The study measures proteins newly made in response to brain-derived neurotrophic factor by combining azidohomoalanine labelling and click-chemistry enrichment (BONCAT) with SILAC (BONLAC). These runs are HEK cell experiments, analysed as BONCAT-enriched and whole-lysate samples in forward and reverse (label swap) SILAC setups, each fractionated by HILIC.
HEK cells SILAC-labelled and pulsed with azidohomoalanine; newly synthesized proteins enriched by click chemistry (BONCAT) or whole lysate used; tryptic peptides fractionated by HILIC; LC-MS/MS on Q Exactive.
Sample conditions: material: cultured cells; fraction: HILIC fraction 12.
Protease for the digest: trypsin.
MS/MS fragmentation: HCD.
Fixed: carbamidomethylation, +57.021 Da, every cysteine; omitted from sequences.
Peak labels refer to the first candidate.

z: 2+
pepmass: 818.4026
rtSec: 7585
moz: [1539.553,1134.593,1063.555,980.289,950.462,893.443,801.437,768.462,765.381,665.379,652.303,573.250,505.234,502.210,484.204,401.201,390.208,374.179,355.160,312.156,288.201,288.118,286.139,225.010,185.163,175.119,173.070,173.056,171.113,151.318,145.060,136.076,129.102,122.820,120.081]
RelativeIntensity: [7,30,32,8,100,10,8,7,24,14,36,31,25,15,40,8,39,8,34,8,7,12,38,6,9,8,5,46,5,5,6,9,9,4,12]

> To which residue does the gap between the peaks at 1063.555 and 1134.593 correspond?
The gap comes to 71.038. The residue that fits is alanine (A), residue mass 71.037.

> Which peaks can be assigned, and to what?
y1 175.119, y3 390.208, y4 505.234, y5 652.303, y6 765.381, y7 893.443, y8 950.462, y9 1063.555, y10 1134.593, b1 173.056, b2 286.139, b4 502.210, b5 573.250, b3-H2O 355.160, b4-H2O 484.204, a1 145.060, int(LG) 171.113, int(SEA) 288.118, int(LSEA) 401.201, imm(F) 120.081

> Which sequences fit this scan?
[+43.0058]-ELSEALGQIFDSQR - 99%

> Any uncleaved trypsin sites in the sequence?
Count: 0.

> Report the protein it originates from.
Galectin-3-binding protein (LGALS3BP, Q08380), residues 138 to 151.